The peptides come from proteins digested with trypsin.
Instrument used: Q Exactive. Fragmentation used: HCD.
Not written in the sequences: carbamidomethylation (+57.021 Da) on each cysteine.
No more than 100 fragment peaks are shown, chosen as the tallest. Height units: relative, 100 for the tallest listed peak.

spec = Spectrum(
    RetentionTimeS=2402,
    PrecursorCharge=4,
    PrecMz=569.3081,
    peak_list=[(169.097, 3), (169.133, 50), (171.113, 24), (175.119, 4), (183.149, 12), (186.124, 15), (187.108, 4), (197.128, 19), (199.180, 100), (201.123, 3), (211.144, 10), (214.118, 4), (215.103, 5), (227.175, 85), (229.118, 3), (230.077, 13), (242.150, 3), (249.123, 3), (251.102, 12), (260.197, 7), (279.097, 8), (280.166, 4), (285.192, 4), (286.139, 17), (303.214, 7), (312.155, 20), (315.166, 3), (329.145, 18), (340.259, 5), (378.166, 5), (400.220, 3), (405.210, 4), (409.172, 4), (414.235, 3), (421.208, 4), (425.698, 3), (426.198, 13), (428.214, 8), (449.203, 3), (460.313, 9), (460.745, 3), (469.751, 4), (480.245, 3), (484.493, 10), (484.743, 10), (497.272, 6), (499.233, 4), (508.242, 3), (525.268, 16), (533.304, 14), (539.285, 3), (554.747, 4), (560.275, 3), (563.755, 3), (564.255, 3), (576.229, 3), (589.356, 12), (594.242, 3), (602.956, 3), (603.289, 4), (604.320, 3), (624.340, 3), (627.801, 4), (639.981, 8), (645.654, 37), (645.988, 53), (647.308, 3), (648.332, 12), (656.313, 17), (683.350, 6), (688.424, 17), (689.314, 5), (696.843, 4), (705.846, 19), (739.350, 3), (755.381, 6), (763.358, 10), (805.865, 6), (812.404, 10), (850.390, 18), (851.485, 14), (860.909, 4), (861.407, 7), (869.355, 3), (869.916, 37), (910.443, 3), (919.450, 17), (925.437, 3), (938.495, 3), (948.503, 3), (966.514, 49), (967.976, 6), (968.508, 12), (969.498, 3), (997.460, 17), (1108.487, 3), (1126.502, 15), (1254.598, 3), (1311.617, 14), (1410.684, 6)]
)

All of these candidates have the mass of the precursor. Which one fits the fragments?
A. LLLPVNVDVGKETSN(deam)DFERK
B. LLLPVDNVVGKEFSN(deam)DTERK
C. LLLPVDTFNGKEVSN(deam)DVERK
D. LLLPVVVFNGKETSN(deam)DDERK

It's B: LLLPVDNVVGKEFSN(deam)DTERK.

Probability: 99%
Annotation:
| m/z | ion |
|---|---|
| 199.180 | a2 |
| 227.175 | b2 |
| 645.988 | y17^3 13C |
| 169.133 | internal-PV-CO |
| 645.654 | y17^3 |
| 869.916 | y15^2 |
| 312.155 | internal-PVD |
| 705.846 | y12^2 |
| 197.128 | internal-PV |
| 850.390 | y7 |
| 329.145 | internal-VDN |
| 919.450 | y16^2 |
| 997.460 | y8 |
| 656.313 | y11^2 |
| 525.268 | internal-PVDNV |
| 1126.502 | y9 |
| 186.124 | internal-GK |
| 533.304 | y4 |
| 1311.617 | y11 |
| 426.198 | internal-PVDN |
| 230.077 | internal-DN |
| 648.332 | y5 |
| 183.149 | internal-LP-CO |
| 484.743 | y17^4 13C |
| 812.404 | y14^2 |
| 484.493 | y17^4 |
| 211.144 | internal-LP |
| 763.358 | y6 |
| 428.214 | internal-VDNV |
| 861.407 | y15-NH3^2 |
| 303.214 | y2 |
| 683.350 | y18^3 |
| 967.976 | y17^2 |
| 1410.684 | y12 |
| 755.381 | y13^2 |
| 215.103 | internal-VD |
| 340.259 | b3 |
| 860.909 | y15-H2O^2 |
| 214.118 | internal-NV |
| 627.801 | y10^2 |
| 696.843 | y12-H2O^2 |
| 554.747 | y9-H2O^2 |
| 499.233 | y8^2 |
| 187.108 | internal-VD-CO |
| 285.192 | internal-VGK |
| 1108.487 | y9-H2O |
| 564.255 | y9^2 13C |
| 563.755 | y9^2 |
| 647.308 | y11-H2O^2 |
| 315.166 | internal-GKE |
| 1254.598 | y10 |
| 910.443 | y16-H2O^2 |
| 414.235 | internal-VGKE |
| 425.698 | y7^2 |